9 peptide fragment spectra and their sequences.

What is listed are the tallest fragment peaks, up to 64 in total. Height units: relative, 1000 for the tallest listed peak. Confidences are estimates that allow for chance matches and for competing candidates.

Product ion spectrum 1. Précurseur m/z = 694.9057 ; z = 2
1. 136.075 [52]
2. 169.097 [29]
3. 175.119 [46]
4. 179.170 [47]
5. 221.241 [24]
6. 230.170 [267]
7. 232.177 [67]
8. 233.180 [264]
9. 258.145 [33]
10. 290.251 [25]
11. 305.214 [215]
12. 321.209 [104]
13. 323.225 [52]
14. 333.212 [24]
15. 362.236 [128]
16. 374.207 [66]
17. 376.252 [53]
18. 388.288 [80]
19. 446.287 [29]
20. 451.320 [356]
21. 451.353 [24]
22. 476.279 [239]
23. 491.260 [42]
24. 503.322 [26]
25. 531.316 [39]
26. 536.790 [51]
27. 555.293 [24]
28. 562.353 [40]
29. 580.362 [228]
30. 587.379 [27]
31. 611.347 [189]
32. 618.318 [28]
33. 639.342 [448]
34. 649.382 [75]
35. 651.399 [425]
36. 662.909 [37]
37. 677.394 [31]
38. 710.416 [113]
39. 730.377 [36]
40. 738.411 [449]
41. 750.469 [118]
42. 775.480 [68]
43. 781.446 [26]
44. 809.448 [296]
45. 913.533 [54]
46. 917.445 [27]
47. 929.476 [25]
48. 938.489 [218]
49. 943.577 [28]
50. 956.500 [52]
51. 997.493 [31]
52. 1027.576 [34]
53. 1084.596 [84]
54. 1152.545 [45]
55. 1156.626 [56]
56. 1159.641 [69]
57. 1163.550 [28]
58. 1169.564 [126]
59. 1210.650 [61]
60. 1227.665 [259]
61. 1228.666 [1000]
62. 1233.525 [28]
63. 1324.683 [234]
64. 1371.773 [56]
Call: (tmtpro)-GNYVAEK(tmtpro)
Confidence: very high, 99%
Could also be: none found
Marked peaks: {"136.075": "imm(Y)", "305.214": "cleaved tag", "362.236": "b1", "451.320": "y1", "476.279": "b2", "562.353": "y2-H2O", "580.362": "y2", "611.347": "a3", "639.342": "b3", "651.399": "y3", "710.416": "a4", "738.411": "b4", "750.469": "y4", "809.448": "b5", "913.533": "y5", "938.489": "b6", "1027.576": "y6"}

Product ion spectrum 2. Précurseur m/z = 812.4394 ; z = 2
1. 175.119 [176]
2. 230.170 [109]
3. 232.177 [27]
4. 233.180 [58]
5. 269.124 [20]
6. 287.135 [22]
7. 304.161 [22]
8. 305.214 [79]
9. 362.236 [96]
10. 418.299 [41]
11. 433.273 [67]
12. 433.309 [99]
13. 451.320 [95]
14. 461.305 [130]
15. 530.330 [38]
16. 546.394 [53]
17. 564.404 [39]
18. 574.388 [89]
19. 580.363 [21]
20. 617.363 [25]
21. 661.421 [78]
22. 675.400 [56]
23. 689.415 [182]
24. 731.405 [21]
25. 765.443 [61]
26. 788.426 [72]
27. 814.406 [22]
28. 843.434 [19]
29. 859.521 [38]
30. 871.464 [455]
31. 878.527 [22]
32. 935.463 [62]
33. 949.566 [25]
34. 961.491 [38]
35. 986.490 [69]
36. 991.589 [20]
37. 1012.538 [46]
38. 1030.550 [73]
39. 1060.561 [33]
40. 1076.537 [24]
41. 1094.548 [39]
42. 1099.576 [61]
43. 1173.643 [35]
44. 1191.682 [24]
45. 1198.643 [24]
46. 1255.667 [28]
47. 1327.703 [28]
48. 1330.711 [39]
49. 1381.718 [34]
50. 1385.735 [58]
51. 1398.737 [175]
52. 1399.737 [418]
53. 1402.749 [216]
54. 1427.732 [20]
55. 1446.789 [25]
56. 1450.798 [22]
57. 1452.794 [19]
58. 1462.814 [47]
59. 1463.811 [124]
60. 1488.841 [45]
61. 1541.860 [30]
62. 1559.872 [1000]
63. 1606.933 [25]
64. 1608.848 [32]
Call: (tmtpro)-GVIDM(ox)GNSLIER
Confidence: very high, 99%
Could also be: none found
Marked peaks: {"175.119": "y1", "287.135": "y2-NH3", "304.161": "y2", "305.214": "cleaved tag", "362.236": "b1", "433.309": "a2", "461.305": "b2", "530.330": "y4", "546.394": "a3", "574.388": "b3", "617.363": "y5", "661.421": "a4", "689.415": "b4", "731.405": "y6", "788.426": "y7", "871.464": "y8-CH4SO", "935.463": "y8", "986.490": "y9-CH4SO", "1030.550": "b8-CH4SO", "1076.537": "b8-H2O", "1094.548": "b8", "1099.576": "y10-CH4SO", "1198.643": "y11-CH4SO"}

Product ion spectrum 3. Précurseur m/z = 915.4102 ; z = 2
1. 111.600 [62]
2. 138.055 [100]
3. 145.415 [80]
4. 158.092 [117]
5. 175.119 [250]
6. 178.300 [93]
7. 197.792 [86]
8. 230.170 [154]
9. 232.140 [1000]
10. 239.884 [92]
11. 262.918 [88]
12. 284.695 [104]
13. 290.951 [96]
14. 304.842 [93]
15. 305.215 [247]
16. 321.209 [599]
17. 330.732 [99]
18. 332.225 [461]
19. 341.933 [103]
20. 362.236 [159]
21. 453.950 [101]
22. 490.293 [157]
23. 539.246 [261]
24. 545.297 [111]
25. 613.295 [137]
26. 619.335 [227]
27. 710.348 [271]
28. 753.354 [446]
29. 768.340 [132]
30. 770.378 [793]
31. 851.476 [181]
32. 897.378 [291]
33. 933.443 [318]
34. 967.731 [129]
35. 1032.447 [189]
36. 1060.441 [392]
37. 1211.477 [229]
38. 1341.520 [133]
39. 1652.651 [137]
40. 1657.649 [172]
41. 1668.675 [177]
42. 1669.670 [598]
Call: [+304.2071]-GQEC[+45.9877]EYPPTQDGR
Confidence: high, 90%
Could also be: none found
Marked peaks: {"158.092": "y1-NH3", "175.119": "y1", "232.140": "y2", "305.215": "cleaved tag", "362.236": "b1", "490.293": "b2", "539.246": "int PPTQD", "619.335": "b3", "753.354": "y7-NH3", "768.340": "b4", "770.378": "y7", "897.378": "b5", "933.443": "y8", "1032.447": "a6", "1060.441": "b6", "1211.477": "y10"}

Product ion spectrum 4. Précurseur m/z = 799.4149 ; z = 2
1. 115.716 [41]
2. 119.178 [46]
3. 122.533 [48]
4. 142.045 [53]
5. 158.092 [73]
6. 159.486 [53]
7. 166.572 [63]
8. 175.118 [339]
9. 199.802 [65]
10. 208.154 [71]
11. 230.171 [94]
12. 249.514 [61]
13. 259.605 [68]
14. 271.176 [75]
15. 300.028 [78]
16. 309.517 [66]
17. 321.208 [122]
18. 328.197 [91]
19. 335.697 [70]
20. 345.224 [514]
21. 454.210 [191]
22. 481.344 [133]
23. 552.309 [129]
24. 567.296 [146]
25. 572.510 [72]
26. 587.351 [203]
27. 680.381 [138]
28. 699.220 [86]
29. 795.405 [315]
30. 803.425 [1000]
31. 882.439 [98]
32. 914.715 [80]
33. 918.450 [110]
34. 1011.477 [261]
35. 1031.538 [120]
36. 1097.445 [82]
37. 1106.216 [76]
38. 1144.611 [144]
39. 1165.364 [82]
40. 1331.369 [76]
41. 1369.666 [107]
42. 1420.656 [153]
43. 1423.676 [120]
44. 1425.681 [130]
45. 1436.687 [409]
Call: [+304.2071]-C[+45.9877]ILDSELEGIR
Confidence: high, 90%
Could also be: none found
Marked peaks: {"158.092": "y1-NH3", "175.118": "y1", "271.176": "y2-NH3", "328.197": "y3-NH3", "345.224": "y3", "454.210": "b1", "567.296": "b2", "587.351": "y5", "680.381": "b3", "795.405": "b4", "803.425": "y7", "882.439": "b5", "918.450": "y8", "1011.477": "b6", "1031.538": "y9", "1144.611": "y10"}

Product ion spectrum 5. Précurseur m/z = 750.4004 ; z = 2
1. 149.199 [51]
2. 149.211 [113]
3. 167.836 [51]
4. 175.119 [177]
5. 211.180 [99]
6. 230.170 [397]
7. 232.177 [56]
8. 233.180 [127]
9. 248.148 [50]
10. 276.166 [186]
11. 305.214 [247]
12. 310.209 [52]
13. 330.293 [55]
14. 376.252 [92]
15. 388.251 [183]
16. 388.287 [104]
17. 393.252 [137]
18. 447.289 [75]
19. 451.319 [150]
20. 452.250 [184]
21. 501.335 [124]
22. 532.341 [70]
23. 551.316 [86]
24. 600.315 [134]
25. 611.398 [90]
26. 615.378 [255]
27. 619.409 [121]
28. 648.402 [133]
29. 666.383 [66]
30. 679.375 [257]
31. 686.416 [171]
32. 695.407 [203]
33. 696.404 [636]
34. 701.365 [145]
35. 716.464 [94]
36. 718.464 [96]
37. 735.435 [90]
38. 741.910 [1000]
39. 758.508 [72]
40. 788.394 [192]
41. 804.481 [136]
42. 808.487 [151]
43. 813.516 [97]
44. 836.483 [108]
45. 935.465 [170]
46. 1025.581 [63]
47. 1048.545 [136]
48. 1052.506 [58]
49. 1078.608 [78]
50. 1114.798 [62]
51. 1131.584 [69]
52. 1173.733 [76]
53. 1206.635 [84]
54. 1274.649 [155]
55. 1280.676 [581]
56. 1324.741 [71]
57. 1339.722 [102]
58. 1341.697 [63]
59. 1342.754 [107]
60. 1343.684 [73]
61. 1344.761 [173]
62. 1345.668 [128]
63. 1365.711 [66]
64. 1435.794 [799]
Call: [+304.2071]-M[+15.9949]LFSTC[+45.9877]K[+304.2071]
Confidence: high, 90%
Could also be: none found
Marked peaks: {"305.214": "cleaved tag", "451.319": "y1", "452.250": "b1", "501.335": "b2-CH4SO", "600.315": "y2", "648.402": "b3-CH4SO", "701.365": "y3", "735.435": "b4-CH4SO", "788.394": "y4", "836.483": "b5-CH4SO", "935.465": "y5", "1048.545": "y6"}

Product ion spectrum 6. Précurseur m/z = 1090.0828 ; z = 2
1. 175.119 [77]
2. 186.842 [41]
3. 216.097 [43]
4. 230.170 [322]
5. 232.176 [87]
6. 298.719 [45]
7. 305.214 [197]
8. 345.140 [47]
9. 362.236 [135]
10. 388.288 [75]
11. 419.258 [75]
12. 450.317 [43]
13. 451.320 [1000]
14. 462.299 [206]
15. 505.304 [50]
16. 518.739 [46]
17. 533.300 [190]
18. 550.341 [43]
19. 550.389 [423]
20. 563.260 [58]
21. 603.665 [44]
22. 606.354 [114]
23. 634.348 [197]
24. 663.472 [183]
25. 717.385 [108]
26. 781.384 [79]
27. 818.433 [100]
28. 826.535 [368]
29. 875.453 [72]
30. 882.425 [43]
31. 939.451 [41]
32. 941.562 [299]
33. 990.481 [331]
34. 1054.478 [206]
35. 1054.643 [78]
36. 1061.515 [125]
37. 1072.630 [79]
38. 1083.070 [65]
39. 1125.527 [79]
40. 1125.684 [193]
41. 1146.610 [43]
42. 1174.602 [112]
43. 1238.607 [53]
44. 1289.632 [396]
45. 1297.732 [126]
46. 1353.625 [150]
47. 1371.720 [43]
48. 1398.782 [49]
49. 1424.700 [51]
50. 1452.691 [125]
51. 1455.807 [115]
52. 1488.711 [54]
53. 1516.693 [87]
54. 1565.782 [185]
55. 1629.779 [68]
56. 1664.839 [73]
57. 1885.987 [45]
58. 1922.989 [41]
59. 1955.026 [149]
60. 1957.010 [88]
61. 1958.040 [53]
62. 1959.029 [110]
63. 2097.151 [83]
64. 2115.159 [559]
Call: (tmtpro)-GGNTM(ox)TGDAIDYLVK(tmtpro)
Confidence: very high, 99%
Could also be: none found
Marked peaks: {"216.097": "int NT", "305.214": "cleaved tag", "345.140": "int TGDA", "362.236": "b1", "419.258": "b2", "451.320": "y1", "505.304": "a3", "533.300": "b3", "550.389": "y2", "606.354": "a4", "634.348": "b4", "663.472": "y3", "717.385": "b5-CH4SO", "781.384": "b5", "818.433": "b6-CH4SO", "826.535": "y4", "875.453": "b7-CH4SO", "882.425": "b6", "939.451": "b7", "941.562": "y5", "990.481": "b8-CH4SO", "1054.478": "b8", "1054.643": "y6", "1061.515": "b9-CH4SO", "1125.684": "y7", "1174.602": "b10-CH4SO", "1238.607": "b10", "1289.632": "b11-CH4SO", "1297.732": "y9", "1353.625": "b11", "1398.782": "y10", "1452.691": "b12-CH4SO", "1516.693": "b12", "1565.782": "b13-CH4SO", "1629.779": "b13", "1664.839": "b14-CH4SO"}

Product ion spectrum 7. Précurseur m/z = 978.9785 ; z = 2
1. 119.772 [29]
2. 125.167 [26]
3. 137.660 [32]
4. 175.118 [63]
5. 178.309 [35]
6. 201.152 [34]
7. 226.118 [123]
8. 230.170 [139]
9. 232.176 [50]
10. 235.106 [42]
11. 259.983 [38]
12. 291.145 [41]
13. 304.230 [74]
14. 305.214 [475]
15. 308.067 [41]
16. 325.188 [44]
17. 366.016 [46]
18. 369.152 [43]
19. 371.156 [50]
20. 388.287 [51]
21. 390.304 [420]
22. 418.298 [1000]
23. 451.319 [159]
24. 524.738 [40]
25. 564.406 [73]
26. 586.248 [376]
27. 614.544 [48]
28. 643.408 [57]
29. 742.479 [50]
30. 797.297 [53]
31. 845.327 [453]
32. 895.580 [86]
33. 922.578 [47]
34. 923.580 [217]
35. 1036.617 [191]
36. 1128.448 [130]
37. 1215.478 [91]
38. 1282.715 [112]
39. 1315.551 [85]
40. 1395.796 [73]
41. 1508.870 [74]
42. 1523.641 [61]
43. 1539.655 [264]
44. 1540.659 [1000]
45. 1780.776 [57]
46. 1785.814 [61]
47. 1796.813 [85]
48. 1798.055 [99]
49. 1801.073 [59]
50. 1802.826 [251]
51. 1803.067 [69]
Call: [+304.2071]-LPQVSPADSGDYVC[+45.9877]R
Confidence: high, 90%
Could also be: none found
Marked peaks: {"175.118": "y1", "305.214": "cleaved tag", "325.188": "int PQV", "371.156": "int SPAD", "390.304": "a1", "418.298": "b1", "586.248": "y4", "643.408": "b3", "742.479": "b4", "845.327": "y7", "1128.448": "y10", "1215.478": "y11", "1539.655": "y14"}

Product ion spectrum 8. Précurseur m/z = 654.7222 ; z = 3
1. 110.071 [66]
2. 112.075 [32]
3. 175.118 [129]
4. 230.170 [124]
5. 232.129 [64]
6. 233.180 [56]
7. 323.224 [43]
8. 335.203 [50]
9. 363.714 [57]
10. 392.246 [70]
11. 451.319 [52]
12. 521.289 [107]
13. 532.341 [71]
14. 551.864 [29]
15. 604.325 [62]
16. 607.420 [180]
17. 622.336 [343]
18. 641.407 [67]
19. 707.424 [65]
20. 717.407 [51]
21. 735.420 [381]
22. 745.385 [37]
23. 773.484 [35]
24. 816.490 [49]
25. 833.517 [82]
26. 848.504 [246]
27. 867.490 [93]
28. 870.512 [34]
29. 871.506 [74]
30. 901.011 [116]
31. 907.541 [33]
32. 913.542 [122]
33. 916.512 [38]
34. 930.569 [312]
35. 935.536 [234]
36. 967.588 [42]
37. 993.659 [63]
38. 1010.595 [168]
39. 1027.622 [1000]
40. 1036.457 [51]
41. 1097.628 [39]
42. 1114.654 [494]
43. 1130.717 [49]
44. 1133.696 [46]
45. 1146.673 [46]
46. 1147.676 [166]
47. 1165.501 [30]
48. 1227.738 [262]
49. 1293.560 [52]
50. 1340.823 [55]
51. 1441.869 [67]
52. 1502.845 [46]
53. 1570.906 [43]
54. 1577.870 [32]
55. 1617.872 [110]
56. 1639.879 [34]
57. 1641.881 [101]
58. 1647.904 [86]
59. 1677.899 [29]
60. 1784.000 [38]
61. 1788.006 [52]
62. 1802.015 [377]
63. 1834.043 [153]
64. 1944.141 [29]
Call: (tmtpro)-SETILSPPPEK(tmtpro)R
Confidence: very high, 99%
Could also be: none found
Marked peaks: {"175.118": "y1", "392.246": "b1", "521.289": "b2", "604.325": "b3-H2O", "607.420": "y2", "622.336": "b3", "707.424": "a4", "717.407": "b4-H2O", "735.420": "b4", "816.490": "y4-NH3", "833.517": "y4", "848.504": "b5", "907.541": "a6", "913.542": "y5-NH3", "930.569": "y5", "935.536": "b6", "1010.595": "y6-NH3", "1027.622": "y6", "1097.628": "y7-NH3", "1114.654": "y7", "1227.738": "y8", "1340.823": "y9", "1441.869": "y10", "1570.906": "y11"}

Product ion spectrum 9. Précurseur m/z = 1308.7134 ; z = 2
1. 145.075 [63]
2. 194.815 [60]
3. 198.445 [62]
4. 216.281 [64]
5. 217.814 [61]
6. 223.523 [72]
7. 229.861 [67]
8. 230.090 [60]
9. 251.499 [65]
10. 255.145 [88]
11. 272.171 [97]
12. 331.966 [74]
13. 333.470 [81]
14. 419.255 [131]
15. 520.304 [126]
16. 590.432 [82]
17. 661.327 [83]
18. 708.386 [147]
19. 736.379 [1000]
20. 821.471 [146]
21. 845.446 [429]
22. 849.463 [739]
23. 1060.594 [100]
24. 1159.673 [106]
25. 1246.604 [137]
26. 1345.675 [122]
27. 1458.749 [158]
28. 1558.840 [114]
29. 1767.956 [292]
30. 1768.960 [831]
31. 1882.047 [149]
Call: (tmtpro)-NTSEIPLVLVGTQDAISSTNPR
Confidence: high, 90%
Could also be: none found
Marked peaks: {"255.145": "y2-NH3", "272.171": "y2", "419.255": "b1", "520.304": "b2", "661.327": "y6", "708.386": "a4", "736.379": "b4", "821.471": "a5", "845.446": "y8", "849.463": "b5", "1246.604": "y12", "1345.675": "y13", "1458.749": "y14", "1767.956": "y17"}

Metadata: Sample origin: Mus musculus. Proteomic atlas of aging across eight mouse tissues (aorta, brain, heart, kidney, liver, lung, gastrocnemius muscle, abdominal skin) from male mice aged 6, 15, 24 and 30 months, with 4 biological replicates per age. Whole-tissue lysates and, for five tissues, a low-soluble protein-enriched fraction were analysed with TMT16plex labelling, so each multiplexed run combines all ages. The protein sample was treated with trypsin for digestion. The mass spectrometer was Orbitrap Fusion Lumos.